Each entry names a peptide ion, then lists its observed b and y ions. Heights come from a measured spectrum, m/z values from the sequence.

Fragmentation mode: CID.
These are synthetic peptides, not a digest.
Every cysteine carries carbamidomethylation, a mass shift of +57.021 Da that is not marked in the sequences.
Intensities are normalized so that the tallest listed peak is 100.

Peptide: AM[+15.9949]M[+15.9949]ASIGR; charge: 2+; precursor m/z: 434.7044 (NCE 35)
175.12	12	y1
219.08	30	b2
232.14	24	y2
252.15	1	y5(2+)
325.67	5	y6(2+)
345.22	15	y3
366.12	16	b3
399.19	39	y7(2+)
432.26	1	y4
503.29	32	y5
524.18	9	b5
637.27	4	b6
650.33	100	y6
694.29	3	b7
797.36	1	y7

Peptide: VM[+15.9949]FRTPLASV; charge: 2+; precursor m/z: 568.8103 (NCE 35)
205.12	21	y2
247.11	6	b2
276.16	6	y3
374.69	1	b6(2+)
389.24	1	y4
394.18	2	b3
431.24	7	b7(2+)
466.75	40	b8(2+)
486.29	16	y5
510.27	100	b9(2+)
519.28	6	y9(2+)
587.34	3	y6
651.33	16	b5
743.44	3	y7
748.38	1	b6
861.47	27	b7
890.51	18	y8
932.50	59	b8
1019.53	4	b9
1037.54	1	y9

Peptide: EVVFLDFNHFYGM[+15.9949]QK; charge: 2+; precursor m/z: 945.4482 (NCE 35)
275.17	1	y2
328.19	11	b3
422.21	3	y3
463.71	2	y7(2+)
475.26	19	b4
479.23	30	y4
551.27	1	b9(2+)
588.34	10	b5
594.27	12	y9(2+)
624.81	2	b10(2+)
642.29	35	y5
703.37	13	b6
706.34	2	b11(2+)
708.32	16	y11(2+)
734.85	3	b12(2+)
781.86	100	y12(2+)
789.36	47	y6
831.39	80	y13(2+)
850.43	9	b7
872.40	5	b14(2+)
880.93	16	y14(2+)
926.42	44	y7
964.48	4	b8
1040.46	38	y8
1101.54	30	b9
1187.53	62	y9
1248.60	37	b10
1302.56	77	y10
1411.67	46	b11
1415.64	31	y11
1468.69	8	b12
1562.71	16	y12
1615.72	11	b13
1661.78	3	y13
1743.78	6	b14

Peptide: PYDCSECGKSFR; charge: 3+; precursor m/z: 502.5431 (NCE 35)
175.12	1	y1
261.12	9	b2
269.16	1	y4(2+)
297.67	2	y5(2+)
322.19	3	y2
376.15	9	b3
377.69	19	y6(2+)
409.22	12	y3
442.21	2	y7(2+)
485.72	11	y8(2+)
536.18	3	b4
537.31	3	y4
549.20	1	b9(2+)
565.74	40	y9(2+)
594.34	7	y5
623.21	91	b5
623.25	91	y10(2+)
666.26	1	b11(2+)
704.78	100	y11(2+)
752.26	4	b6
754.37	7	y6
883.41	1	y7
912.29	1	b7
969.31	1	b8
970.44	3	y8
1097.40	1	b9
1130.47	1	y9
1245.50	1	y10

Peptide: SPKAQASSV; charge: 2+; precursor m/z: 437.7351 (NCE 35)
185.09	7	b2
205.12	65	y2
292.15	22	y3
292.16	22	b6(2+)
313.19	15	b3
335.68	10	b7(2+)
363.19	14	y4
379.20	90	b8(2+)
384.22	8	b4
394.22	12	y8(2+)
491.25	4	y5
512.28	31	b5
562.28	11	y6
583.32	47	b6
670.35	100	b7
690.38	13	y7
757.38	63	b8
787.43	1	y8

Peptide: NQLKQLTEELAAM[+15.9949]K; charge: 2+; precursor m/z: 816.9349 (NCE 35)
243.11	14	b2
294.15	10	y2
356.19	33	b3
365.19	20	y3
404.20	1	y7(2+)
436.22	21	y4
478.26	1	b8(2+)
484.29	7	b4
511.27	1	y9(2+)
542.79	4	b9(2+)
549.31	20	y5
575.29	3	y10(2+)
599.33	9	b10(2+)
612.35	25	b5
634.85	9	b11(2+)
639.34	15	y11(2+)
670.36	13	b12(2+)
678.35	21	y6
695.88	46	y12(2+)
725.43	26	b6
743.88	14	b13(2+)
759.91	13	y13(2+)
826.48	5	b7
908.44	58	y8
955.52	13	b8
1021.52	51	y9
1084.56	15	b9
1149.58	100	y10
1197.65	23	b10
1268.68	22	b11
1277.68	43	y11
1339.72	24	b12
1390.76	17	y12
1486.76	5	b13

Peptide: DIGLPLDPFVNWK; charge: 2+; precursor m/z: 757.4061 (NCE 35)
229.12	3	b2
286.14	14	b3
333.19	1	y2
399.22	17	b4
447.24	3	y3
496.28	1	b5
546.30	1	y4
558.30	21	y9(2+)
609.36	2	b6
614.84	3	y10(2+)
643.35	7	y11(2+)
693.37	1	y5
699.89	1	y12(2+)
724.39	5	b7
790.42	10	y6
905.45	4	y7
968.51	1	b9
1018.54	2	y8
1067.58	4	b10
1115.59	100	y9
1181.62	1	b11
1228.67	1	y10
1285.69	3	y11
1367.70	1	b12

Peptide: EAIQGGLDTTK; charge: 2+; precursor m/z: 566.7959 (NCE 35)
201.09	5	b2
248.16	3	y2
289.16	1	y5(2+)
314.17	6	b3
346.18	1	y7(2+)
349.21	7	y3
410.21	26	y8(2+)
442.23	6	b4
464.24	23	y4
466.76	32	y9(2+)
499.25	2	b5
502.27	1	y10(2+)
556.27	1	b6
577.32	7	y5
634.34	20	y6
669.36	2	b7
691.36	100	y7
784.38	3	b8
819.42	36	y8
885.43	1	b9
932.50	7	y9
986.48	1	b10
1003.54	1	y10

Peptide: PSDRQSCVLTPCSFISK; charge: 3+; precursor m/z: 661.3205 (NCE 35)
185.09	1	b2
228.61	1	b4(2+)
234.14	2	y2
291.17	1	y5(2+)
292.64	1	b5(2+)
300.12	2	b3
336.16	1	b6(2+)
347.23	1	y3
371.18	4	y6(2+)
416.17	13	b7(2+)
419.71	26	y7(2+)
456.22	3	b4
465.71	32	b8(2+)
470.23	12	y8(2+)
494.30	2	y4
522.25	31	b9(2+)
572.77	61	b10(2+)
576.31	4	y10(2+)
581.33	7	y5
584.28	4	b5
621.30	8	b11(2+)
656.33	1	y11(2+)
671.31	3	b6
701.32	2	b12(2+)
741.36	8	y6
744.83	2	b13(2+)
763.87	2	y13(2+)
818.37	5	b14(2+)
831.34	5	b7
838.41	100	y7
841.92	6	y14(2+)
874.91	4	b15(2+)
899.43	6	y15(2+)
930.41	11	b8
939.46	40	y8
942.95	4	y16(2+)
1043.49	8	b9
1052.54	12	y9
1144.54	10	b10
1151.61	1	y10

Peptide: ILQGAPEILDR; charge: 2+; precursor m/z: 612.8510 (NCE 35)
175.12	1	y1
227.18	8	b2
290.15	5	y2
323.18	1	y5(2+)
355.23	22	b3
371.71	6	y6(2+)
403.23	8	y3
407.23	1	y7(2+)
412.26	3	b4
435.74	1	y8(2+)
483.29	33	b5
499.77	82	y9(2+)
516.31	4	y4
556.31	11	y10(2+)
580.35	1	b6
645.36	1	y5
709.39	1	b7
742.41	100	y6
813.45	10	y7
822.47	3	b8
870.47	54	y8
935.56	2	b9
998.53	19	y9
1050.58	2	b10
1111.61	1	y10

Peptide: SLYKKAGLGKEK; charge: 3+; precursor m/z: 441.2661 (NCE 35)
147.11	4	y1
201.12	18	b2
231.14	1	y4(2+)
246.64	1	b4(2+)
276.16	2	y2
287.68	2	y5(2+)
310.69	1	b5(2+)
316.19	4	y6(2+)
346.21	4	b6(2+)
351.71	6	y7(2+)
364.19	3	b3
374.72	19	b7(2+)
404.25	2	y3
415.76	6	y8(2+)
459.77	1	b9(2+)
461.27	9	y4
479.81	18	y9(2+)
492.28	2	b4
523.82	17	b10(2+)
561.34	100	y10(2+)
574.36	5	y5
588.34	17	b11(2+)
617.88	2	y11(2+)
620.38	5	b5
631.38	5	y6
691.41	1	b6
702.41	6	y7
748.44	1	b7
830.51	8	y8
861.52	1	b8
918.54	1	b9
958.60	1	y9
1046.64	1	b10

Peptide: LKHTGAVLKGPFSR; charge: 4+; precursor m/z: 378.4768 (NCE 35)
121.60	1	b2(2+)
127.09	7	b3(3+)
175.12	10	y1
190.13	2	b3(2+)
205.11	3	y3(2+)
231.13	18	y6(3+)
236.48	1	b7(3+)
240.65	8	b4(2+)
242.19	25	b2
253.64	43	y4(2+)
262.15	16	y2
269.16	17	b5(2+)
274.17	5	b8(3+)
282.15	71	y5(2+)
301.85	20	y8(3+)
304.68	19	b6(2+)
316.87	5	b9(3+)
335.88	7	b10(3+)
344.54	3	y10(3+)
346.20	26	y6(2+)
354.21	15	b7(2+)
379.25	1	b3
402.74	67	y7(2+)
409.22	56	y3
410.76	20	b8(2+)
417.25	10	b12(3+)
423.91	63	y12(3+)
446.26	4	b13(3+)
452.27	54	y8(2+)
466.61	100	y13(3+)
474.80	21	b9(2+)
480.29	6	b4
487.79	60	y9(2+)
503.31	10	b10(2+)
506.27	20	y4
516.30	64	y10(2+)
537.31	3	b5
563.29	80	y5
566.83	9	y11(2+)
608.35	4	b6
625.37	1	b12(2+)
635.36	21	y12(2+)
691.39	11	y6
699.40	1	y13(2+)
707.42	7	b7
804.47	3	y7
820.50	10	b8
1031.60	1	y10